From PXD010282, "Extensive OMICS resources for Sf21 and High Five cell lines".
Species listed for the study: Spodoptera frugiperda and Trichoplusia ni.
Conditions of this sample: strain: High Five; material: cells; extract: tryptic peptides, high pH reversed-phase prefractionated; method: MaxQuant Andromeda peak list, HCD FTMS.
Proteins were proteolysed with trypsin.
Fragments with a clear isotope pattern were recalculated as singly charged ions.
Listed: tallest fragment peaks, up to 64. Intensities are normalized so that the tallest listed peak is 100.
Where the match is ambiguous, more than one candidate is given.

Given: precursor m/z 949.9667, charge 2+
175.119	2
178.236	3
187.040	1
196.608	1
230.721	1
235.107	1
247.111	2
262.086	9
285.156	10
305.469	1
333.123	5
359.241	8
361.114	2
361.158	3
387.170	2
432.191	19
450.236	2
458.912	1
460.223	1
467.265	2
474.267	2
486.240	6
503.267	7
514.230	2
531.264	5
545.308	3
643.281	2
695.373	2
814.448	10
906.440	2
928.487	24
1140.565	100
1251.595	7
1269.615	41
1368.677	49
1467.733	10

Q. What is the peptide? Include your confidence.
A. VANM[Oxidation]VVEPDNPTAADIAR
Reliability: firm

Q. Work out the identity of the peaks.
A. 175.119 y1, 359.241 y3, 474.267 y4, 545.308 y5, 814.448 y8, 928.487 y9, 1140.565 y11, 1269.615 y12, 1368.677 y13, 1467.733 y14, 285.156 b3, 432.191 b4, 531.264 b5, 1251.595 y12-H2O, 467.265 b5-CH4SO, 514.230 b5-NH3, 695.373 b7-CH4SO, 503.267 a5, 247.111 int M[Oxidation]V, 262.086 int NM[Oxidation], 333.123 int ANM[Oxidation], 460.223 int NM[Oxidation]VV